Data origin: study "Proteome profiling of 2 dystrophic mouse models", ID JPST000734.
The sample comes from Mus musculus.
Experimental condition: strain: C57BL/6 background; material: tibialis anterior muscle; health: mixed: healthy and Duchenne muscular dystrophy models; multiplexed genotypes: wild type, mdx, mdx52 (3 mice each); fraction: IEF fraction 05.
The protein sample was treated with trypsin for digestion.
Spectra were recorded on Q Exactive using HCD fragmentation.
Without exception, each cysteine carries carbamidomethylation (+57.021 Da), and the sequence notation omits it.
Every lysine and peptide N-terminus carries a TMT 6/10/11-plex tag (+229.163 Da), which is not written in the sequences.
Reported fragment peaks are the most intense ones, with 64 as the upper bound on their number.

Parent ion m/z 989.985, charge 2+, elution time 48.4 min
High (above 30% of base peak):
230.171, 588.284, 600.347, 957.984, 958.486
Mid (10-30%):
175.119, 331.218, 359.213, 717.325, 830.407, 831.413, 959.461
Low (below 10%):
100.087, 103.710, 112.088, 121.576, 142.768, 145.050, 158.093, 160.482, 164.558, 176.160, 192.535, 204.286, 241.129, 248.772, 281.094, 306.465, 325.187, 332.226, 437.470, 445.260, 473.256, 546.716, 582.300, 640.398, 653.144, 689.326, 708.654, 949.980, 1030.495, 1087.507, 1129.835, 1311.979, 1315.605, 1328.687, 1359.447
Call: ENDEIEAGIDGVVSM(+15.99)R (99%)
Calculated monoisotopic mass: 1977.9516 Da
Intensity explained: 77%
Cleavages seen: 10 of 15
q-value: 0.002
Protein: Oxaloacetate tautomerase FAHD1, mitochondrial (Fahd1, Q8R0F8)
Protein positions: 198-213
Organism: Mus musculus
Order not shown by the fragments: I9-D10, G11-M15
Peak labels: 112.088 = imm R-NH3; 158.093 = y1-NH3; 175.119 = y1; 230.171 = cleaved tag; 331.218 = a1; 359.213 = b1; 445.260 = a2; 473.256 = b2; 588.284 = b3; 600.347 = y6-CH4SO; 689.326 = a4; 717.325 = b4; 830.407 = b5; 957.984 = precursor-CH4SO++; 958.486 = precursor-CH4SO++ iso1; 959.461 = b6; 1030.495 = b7; 1087.507 = b8; 1315.605 = b10